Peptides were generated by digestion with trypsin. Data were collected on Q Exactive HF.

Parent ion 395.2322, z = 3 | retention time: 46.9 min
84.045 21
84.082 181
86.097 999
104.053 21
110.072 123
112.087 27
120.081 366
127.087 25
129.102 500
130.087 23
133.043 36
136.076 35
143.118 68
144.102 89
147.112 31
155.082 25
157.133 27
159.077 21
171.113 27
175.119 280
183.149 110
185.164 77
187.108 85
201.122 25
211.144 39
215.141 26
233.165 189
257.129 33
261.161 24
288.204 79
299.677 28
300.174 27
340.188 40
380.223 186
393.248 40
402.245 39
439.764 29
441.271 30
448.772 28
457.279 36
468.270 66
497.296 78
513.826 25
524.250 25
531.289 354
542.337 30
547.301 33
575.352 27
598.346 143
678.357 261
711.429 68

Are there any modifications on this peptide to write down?
None to report.

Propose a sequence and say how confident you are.
KKESLYFLR
P(correct): 0.90

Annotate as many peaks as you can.
imm. E-H2O = 84.045, imm. K-NH3 = 84.082, imm. L/I = 86.097, imm. R-NH3 = 112.087, imm. F = 120.081, b_2^2 = 129.102, imm. Y = 136.076, y_1 = 175.119, int. FL-CO = 233.165, int. FL = 261.161, y_2 = 288.204, y_4^2 = 299.677, y_4 = 598.346, y_5 = 711.429

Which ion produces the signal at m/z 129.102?
m/z 129.102 represents b_2^2, namely the first 2 residues (KK), charge 2+.

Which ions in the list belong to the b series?
b2.

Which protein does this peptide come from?
Uncharacterized protein (DPMN_056922, A0A9D4CU77), residues 7 to 15.